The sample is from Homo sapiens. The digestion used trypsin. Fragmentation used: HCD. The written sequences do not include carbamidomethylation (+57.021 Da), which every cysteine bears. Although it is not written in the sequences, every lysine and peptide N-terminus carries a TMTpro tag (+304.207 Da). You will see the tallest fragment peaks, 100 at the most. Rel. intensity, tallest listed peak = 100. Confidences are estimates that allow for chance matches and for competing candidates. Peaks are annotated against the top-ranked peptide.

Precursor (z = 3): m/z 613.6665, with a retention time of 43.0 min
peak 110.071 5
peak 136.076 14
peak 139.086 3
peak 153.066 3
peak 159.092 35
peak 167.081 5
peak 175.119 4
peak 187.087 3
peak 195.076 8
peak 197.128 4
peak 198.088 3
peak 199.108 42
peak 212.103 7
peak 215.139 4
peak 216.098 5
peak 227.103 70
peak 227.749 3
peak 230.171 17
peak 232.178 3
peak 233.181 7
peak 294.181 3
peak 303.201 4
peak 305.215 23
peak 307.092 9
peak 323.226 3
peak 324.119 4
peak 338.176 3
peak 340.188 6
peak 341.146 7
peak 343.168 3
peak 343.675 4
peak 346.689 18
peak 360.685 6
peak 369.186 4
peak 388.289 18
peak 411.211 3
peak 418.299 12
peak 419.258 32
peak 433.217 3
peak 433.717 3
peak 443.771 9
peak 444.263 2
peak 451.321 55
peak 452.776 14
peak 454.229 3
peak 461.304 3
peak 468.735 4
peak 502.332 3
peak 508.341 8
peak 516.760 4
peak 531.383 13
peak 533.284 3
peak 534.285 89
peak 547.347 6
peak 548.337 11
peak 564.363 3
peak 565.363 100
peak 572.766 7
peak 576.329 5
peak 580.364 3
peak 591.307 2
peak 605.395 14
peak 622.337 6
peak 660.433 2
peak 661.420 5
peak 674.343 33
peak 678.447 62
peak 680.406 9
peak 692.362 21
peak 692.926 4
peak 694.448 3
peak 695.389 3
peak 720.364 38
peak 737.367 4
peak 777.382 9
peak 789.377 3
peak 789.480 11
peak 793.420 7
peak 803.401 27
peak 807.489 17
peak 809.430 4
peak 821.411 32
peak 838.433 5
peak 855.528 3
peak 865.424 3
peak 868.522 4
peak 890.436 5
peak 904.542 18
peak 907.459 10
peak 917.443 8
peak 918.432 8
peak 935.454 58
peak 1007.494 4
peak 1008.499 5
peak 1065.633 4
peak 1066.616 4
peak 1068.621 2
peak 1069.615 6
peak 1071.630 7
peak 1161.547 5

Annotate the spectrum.
ion	m/z
y1	451.321
y2	565.363
y3	678.447
y4	807.489
y5	904.542
y5^2	452.776
b1	419.258
b2	534.285
b3	720.364
b4	821.411
b5	935.454
b7	1161.547
y2-NH3	548.337
y3-H2O	660.433
y3-NH3	661.420
y4-H2O	789.480
y5-H2O^2	443.771
y5-NH3^2	444.263
b4-H2O	803.401
b5-H2O	917.443
b5-NH3	918.432
a3	692.362
a4	793.420
a5	907.459
internal-TN-H2O	198.088
internal-PE-CO	199.108
internal-NP	212.103
internal-TN	216.098
internal-PE	227.103
internal-PEI	340.188
internal-NPE	341.146
internal-NPEI	454.229
imm W	159.092
whole tag	305.215

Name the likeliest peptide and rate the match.
NDWTNPEINK
Certainty: near certain, 99%
Lower-ranked matches: none